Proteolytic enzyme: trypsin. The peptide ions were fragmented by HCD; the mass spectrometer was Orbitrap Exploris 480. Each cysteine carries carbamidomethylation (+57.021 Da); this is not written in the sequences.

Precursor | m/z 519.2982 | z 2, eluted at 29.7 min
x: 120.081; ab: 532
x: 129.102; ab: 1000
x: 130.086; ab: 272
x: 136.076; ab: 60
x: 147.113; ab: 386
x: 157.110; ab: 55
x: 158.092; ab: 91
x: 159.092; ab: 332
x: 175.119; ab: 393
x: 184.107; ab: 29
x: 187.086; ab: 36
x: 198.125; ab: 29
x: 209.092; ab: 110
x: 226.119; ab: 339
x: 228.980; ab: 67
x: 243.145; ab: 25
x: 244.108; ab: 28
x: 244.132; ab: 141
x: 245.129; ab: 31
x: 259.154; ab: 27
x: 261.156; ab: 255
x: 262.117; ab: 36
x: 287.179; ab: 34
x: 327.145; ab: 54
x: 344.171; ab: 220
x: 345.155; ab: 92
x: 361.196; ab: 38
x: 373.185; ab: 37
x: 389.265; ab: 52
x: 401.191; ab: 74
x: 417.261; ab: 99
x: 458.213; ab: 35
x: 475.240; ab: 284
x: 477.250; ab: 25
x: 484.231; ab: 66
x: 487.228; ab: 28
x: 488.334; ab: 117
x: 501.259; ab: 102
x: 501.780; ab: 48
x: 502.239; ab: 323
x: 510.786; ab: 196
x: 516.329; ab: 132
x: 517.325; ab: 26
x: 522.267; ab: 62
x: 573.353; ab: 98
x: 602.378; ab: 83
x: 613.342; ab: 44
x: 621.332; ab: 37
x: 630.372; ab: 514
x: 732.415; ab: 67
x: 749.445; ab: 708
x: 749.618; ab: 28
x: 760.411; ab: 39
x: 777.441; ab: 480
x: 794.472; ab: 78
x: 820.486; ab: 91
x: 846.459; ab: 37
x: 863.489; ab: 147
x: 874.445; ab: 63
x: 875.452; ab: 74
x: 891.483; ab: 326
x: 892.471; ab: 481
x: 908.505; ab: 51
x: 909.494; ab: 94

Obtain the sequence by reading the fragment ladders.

A precursor at m/z 519.2982 with charge 2+ means a neutral mass of 1036.582 Da.

y-ion ladder, read starting at the C-terminus, from H2O plus a proton (19.018):
y1 147.113: +128.095 = K
y2 261.156: +114.043 = N
y? 522.267: +261.111 = maybe F + N; order not shown
y? 621.332: +99.065 = V
Between the last y ion and the whole peptide (MH+): 416.26 = a stretch of undetermined residues

Reading the b ions from the N-terminus, with a proton (1.007) as the start:
b? 417.261: +416.254 = a stretch of undetermined residues
b? 516.329: +99.068 = V
b? 573.353: +57.024 = G
b? 630.372: +57.019 = G
b? 777.441: +147.069 = F
b? 891.483: +114.042 = N
Spacing between the final b ion and MH+ minus water: 128.10 = K

The steps fix [416.254]VGGFNK, where a mass stands for residues that they leave open.

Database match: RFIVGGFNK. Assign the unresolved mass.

RFI accounts for the 416.254 gap (calc. 416.254).
Whole peptide: calculated 1036.582 Da, measured 1036.582.

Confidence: 99%
Peak assignments:
- immonium F, 120.081
- y1-H2O, 129.102
- y1-NH3, 130.086
- y1, 147.113
- y2-H2O, 243.145
- y2-NH3, 244.132
- y2, 261.156
- internal-GGF, 262.117
- b5++, 287.179
- a3, 389.265
- b3, 417.261
- a4, 488.334
- parent-NH3++, 510.786
- b4, 516.329
- y5, 522.267
- b5, 573.353
- a6, 602.378
- b6-NH3, 613.342
- y6, 621.332
- b6, 630.372
- a7, 749.445
- b7-NH3, 760.411
- b7, 777.441
- a8, 863.489
- b8, 891.483